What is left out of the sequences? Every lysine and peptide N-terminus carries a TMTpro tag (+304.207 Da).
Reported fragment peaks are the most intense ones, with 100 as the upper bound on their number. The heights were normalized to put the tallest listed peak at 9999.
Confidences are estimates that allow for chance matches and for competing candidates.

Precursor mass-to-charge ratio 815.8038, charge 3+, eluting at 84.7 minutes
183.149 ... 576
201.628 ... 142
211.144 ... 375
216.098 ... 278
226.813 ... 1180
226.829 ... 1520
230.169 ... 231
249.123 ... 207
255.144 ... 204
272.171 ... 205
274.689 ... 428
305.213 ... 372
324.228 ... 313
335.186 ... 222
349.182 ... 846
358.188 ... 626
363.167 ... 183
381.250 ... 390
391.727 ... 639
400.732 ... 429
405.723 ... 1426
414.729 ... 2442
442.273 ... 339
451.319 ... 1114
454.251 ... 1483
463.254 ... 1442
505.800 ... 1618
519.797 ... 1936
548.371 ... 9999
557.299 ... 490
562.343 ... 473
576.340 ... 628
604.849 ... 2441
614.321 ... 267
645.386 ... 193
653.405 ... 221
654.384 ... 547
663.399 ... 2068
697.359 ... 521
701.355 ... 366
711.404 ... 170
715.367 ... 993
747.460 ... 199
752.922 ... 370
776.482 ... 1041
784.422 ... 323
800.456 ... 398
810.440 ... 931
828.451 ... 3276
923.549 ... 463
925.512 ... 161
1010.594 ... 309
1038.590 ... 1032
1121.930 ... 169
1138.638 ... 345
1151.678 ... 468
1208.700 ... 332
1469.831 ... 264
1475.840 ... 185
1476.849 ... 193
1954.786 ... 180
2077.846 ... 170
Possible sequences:
  HDGTLPIIGVNTFIDPK (prob. 0.99)
Error: -1.2 ppm | Share of listed intensity explained: 82% | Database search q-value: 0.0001 | Protein match: Fused isobutyryl-CoA mutase (icmF, Q6MLZ8) | Taxon: Bdellovibrio bacteriovorus | Residues the ladder does not order: none
Marked peaks:
- internal-LP-CO, 183.149
- internal-LP, 211.144
- internal-NT, 216.098
- internal-TF, 249.123
- y2++, 274.689
- whole tag, 305.213
- internal-LPI, 324.228
- b4-H2O++, 349.182
- b4++, 358.188
- internal-NTF, 363.167
- internal-PIIG, 381.250
- b5-H2O++, 405.723
- b5++, 414.729
- b1+, 442.273
- y1+, 451.319
- b6-H2O++, 454.251
- b6++, 463.254
- b7++, 519.797
- y2+, 548.371
- b2+, 557.299
- b8++, 576.340
- b9++, 604.849
- b3+, 614.321
- y3-H2O+, 645.386
- b10++, 654.384
- y3+, 663.399
- b4-H2O+, 697.359
- b11++, 711.404
- b4+, 715.367
- b12-H2O++, 752.922
- y4+, 776.482
- a5+, 800.456
- b5-H2O+, 810.440
- b5+, 828.451
- y5+, 923.549
- b6+, 925.512
- a7+, 1010.594
- b7+, 1038.590
- y7+, 1138.638
- b8+, 1151.678
- b9+, 1208.700

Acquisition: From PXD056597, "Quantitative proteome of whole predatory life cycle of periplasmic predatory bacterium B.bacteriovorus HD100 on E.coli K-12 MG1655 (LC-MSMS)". The analysed material came from Bdellovibrio bacteriovorus HD100. Experimental condition: strain: HD100 and K-12 MG1655; material: cell pellet; genotype: wild type; medium: Ca/HEPES buffer. Protein digestion was performed with trypsin. Measured on Orbitrap Fusion Lumos.